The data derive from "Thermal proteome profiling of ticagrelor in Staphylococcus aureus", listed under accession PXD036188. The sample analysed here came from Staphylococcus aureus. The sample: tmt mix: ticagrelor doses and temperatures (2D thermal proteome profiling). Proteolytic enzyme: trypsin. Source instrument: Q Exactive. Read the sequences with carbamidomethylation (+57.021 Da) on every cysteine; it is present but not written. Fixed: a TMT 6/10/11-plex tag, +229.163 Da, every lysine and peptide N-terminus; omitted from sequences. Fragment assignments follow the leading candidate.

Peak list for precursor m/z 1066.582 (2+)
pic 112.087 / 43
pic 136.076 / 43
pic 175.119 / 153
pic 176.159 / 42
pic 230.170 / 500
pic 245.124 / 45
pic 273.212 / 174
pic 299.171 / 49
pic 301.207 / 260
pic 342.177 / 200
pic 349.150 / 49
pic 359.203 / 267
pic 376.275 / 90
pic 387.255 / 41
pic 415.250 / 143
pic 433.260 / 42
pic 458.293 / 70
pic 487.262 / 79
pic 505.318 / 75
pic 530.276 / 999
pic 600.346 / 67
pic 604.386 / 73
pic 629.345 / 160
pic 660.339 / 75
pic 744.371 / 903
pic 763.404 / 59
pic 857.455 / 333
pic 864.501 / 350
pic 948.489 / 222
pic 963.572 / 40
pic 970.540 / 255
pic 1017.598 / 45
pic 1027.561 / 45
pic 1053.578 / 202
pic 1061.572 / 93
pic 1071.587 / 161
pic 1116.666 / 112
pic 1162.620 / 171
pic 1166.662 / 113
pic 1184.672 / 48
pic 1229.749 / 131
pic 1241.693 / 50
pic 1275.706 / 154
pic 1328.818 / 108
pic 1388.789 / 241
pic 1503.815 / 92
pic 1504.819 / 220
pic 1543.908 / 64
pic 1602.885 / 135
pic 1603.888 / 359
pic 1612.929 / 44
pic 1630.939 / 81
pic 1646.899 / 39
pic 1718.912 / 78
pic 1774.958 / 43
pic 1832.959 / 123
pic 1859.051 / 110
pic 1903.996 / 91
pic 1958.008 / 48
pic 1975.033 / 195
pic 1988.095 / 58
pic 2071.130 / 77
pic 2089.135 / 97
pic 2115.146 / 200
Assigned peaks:
175.119 → y1 +R
359.203 → y3 +PS
487.262 → y4 +Q
600.346 → y5 +L
763.404 → y6 +Y
948.489 → y8 +GQ
1061.572 → y9 +I
1162.620 → y10 +T
1275.706 → y11 +L
1388.789 → y12 +I
1503.815 → y13 +D
1602.885 → y14 +V
301.207 → b1 +A
415.250 → b2 +N
530.276 → b3 +D
629.345 → b4 +V
744.371 → b5 +D
857.455 → b6 +I
970.540 → b7 +L
1071.587 → b8 +T
1184.672 → b9 +I
1241.693 → b10 +G
245.124 → y2-17
342.177 → y3-17
1053.578 → b8-18
1166.662 → b9-18
273.212 → a1
387.255 → a2
299.171 → int IGQ
349.150 → int GQY
112.087 → imm(R-17)
136.076 → imm(Y)
230.170 → intact tag
Proposed sequence: ANDVDILTIGQYLQPSR
Est. probability: 0.99
PTMs: only the fixed ones | Chemical formula: C91[13C]4H155N24[15N]O30 | Calculated monoisotopic mass: 2131.1476 Da | Cleavages seen: 15 of 16 | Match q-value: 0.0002 | Source protein: Lipoyl synthase (lipA, P65285) | Location: 227-243 | Organism: Staphylococcus aureus | Neutral mass: 2131.149 Da